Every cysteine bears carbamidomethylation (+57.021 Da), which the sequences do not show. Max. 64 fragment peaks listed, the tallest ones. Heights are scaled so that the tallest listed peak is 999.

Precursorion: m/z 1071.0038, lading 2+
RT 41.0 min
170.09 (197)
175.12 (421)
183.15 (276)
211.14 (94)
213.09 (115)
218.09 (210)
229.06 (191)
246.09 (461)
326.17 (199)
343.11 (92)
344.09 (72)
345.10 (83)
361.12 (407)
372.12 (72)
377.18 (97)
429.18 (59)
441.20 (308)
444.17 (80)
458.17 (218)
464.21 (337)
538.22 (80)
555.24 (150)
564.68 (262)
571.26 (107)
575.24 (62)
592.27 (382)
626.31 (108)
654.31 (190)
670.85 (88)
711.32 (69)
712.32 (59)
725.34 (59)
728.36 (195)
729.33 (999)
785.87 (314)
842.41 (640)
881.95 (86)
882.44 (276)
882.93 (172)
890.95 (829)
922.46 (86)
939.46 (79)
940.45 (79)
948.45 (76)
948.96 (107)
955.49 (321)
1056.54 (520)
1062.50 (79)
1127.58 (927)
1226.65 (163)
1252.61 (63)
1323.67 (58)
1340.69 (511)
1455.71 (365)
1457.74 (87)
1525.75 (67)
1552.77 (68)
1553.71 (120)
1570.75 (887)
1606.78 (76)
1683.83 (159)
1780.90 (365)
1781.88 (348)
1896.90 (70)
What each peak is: 175.12 -> y1 | 377.18 -> y3 | 464.21 -> y4 | 592.27 -> y5 | 729.33 -> y6 | 842.41 -> y7 | 955.49 -> y8 | 1056.54 -> y9 | 1127.58 -> y10 | 1226.65 -> y11 | 1340.69 -> y12 | 670.85 -> y12++ | 1455.71 -> y13 | 728.36 -> y13++ | 1570.75 -> y14 | 785.87 -> y14++ | 1683.83 -> y15 | 1780.90 -> y16 | 890.95 -> y16++ | 948.45 -> y17++ | 246.09 -> b2 | 361.12 -> b3 | 458.17 -> b4 | 571.26 -> b5 | 882.93 -> b16++ | 575.24 -> y5-NH3 | 711.32 -> y6-H2O | 1323.67 -> y12-NH3 | 1553.71 -> y14-NH3 | 881.95 -> y16-H2O++ | 882.44 -> y16-NH3++ | 939.46 -> y17-H2O++ | 229.06 -> b2-NH3 | 343.11 -> b3-H2O | 344.09 -> b3-NH3 | 218.09 -> a2 | 1062.50 -> parent-NH3++ | 183.15 -> internal PL-CO | 211.14 -> internal PL | 213.09 -> internal DP | 326.17 -> internal DPL | 345.10 -> internal N[Deamidated]DN | 441.20 -> internal DPLN[Deamidated] | 444.17 -> internal N[Deamidated]DNV | 654.31 -> internal PLN[Deamidated]DNV | 948.96 -> y17++ iso1
Putative peptide: NMDPLN[Deamidated]DNVATLLHQSSDR [99%]
Modifications: deamidation on N6; Theoretical neutral mass: 2139.9855 Da; Precursor mass error: +3.5 ppm; Intensity explained: 87%; Bonds covered: 16 of 18; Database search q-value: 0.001; Organism: Homo sapiens; Measured neutral mass: 2139.993 Da; Residues whose order the peaks leave open: N1-M2, S17-D18

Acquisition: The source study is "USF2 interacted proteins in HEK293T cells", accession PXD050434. Sample from Homo sapiens. Recorded for this sample: strain: HEK293T; material: cells; genotype: overexpression of GFP-USF2; treatment: GFP-Trap pull-down (bait GFP-USF2); extract: GFP-Trap eluate. The proteins underwent trypsin digestion. MS/MS on Orbitrap Exploris 240, fragmentation by HCD.